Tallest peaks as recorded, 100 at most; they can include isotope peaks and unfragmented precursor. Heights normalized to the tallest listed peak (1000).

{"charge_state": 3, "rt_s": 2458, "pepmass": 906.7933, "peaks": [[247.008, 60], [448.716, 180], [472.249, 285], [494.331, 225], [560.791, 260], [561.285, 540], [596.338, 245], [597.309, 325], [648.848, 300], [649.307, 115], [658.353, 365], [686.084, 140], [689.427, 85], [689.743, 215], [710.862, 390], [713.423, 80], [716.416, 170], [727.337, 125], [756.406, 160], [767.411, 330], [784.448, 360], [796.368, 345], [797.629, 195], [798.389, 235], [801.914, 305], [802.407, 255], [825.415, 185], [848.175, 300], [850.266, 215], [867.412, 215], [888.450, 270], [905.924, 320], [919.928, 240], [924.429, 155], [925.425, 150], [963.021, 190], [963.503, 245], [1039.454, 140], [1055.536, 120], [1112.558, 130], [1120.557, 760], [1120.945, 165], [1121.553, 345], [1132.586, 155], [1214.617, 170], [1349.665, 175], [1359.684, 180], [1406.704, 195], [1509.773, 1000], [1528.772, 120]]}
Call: LVSGGSLVAC[Carbamidomethyl]PATVGSAAPVGAFSC[Carbamidomethyl]QVR [0.90]
Modifications: carbamidomethylation on C10 and carbamidomethylation on C25
Precursor neutral mass: 2717.358 Da
Ions assigned: 649.307 (y5+) | 796.368 (y6+) | 867.412 (y7+) | 924.429 (y8+) | 1120.557 (y10+) | 560.791 (y10++) | 1349.665 (y13+) | 1406.704 (y14+) | 713.423 (b8+) | 784.448 (b9+) | 1112.558 (b12+) | 596.338 (b7-H2O+) | 1509.773 (b17-H2O+) | 1359.684 (p++) | 925.425 (y8+ M+1) | 1121.553 (y10+ M+1)

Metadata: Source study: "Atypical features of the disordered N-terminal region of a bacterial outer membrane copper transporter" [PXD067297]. The sample was taken from Caulobacter vibrioides NA1000. Sample details: strain: NA1000; medium: PYE. The protein sample was treated with trypsin for digestion. Instrument = timsTOF Pro.